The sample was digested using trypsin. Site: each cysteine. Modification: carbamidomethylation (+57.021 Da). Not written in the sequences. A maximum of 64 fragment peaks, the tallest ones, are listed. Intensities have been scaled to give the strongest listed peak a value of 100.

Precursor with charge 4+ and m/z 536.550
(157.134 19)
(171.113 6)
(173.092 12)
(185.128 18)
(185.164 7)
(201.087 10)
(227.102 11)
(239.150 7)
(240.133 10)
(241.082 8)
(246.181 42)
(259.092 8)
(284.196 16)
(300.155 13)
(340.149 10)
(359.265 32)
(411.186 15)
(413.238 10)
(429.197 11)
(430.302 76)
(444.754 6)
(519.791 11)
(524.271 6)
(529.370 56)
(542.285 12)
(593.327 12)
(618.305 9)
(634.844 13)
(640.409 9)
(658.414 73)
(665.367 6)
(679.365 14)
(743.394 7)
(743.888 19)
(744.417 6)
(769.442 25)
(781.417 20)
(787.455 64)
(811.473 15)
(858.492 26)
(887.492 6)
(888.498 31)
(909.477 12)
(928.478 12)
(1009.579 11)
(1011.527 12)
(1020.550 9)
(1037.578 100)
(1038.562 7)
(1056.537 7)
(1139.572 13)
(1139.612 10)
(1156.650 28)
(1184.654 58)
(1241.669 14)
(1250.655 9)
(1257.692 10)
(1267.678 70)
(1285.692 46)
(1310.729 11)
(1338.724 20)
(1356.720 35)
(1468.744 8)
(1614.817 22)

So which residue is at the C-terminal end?
Lysine, i.e. K.

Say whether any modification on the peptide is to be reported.
No, none.

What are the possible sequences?
1) KQLGDRLPEFTAEEVALVK (99%)

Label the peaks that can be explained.
* 157.134 = int(AL-CO)
* 171.113 = int(LG)
* 173.092 = int(TA)
* 185.128 = int(AL)
* 201.087 = int(AE)
* 227.102 = int(PE)
* 239.150 = b2-H2O
* 240.133 = b2-NH3
* 241.082 = int(EE-H2O)
* 246.181 = y2
* 259.092 = int(EE)
* 284.196 = int(VAL)
* 300.155 = int(EVA)
* 359.265 = y3
* 413.238 = int(EVAL)
* 429.197 = int(AEEV)
* 430.302 = y4
* 529.370 = y5
* 542.285 = b5
* 634.844 = b11-NH3^2+
* 640.409 = y6-H2O
* 658.414 = y6
* 743.394 = b13^2+
* 769.442 = y7-H2O
* 787.455 = y7
* 811.473 = b7
* 858.492 = y8
* 1009.579 = a9
* 1020.550 = b9-NH3
* 1037.578 = b9
* 1156.650 = a10
* 1184.654 = b10
* 1257.692 = a11
* 1267.678 = b11-H2O
* 1285.692 = b11
* 1338.724 = b12-H2O
* 1356.720 = b12
* 1468.744 = b13-NH3
* 1614.817 = b14

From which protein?
beta-glucosidase (SMACR_02293, A0A8S8ZHS7), residues 279 to 297.

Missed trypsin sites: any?
2, located after K1 and R6.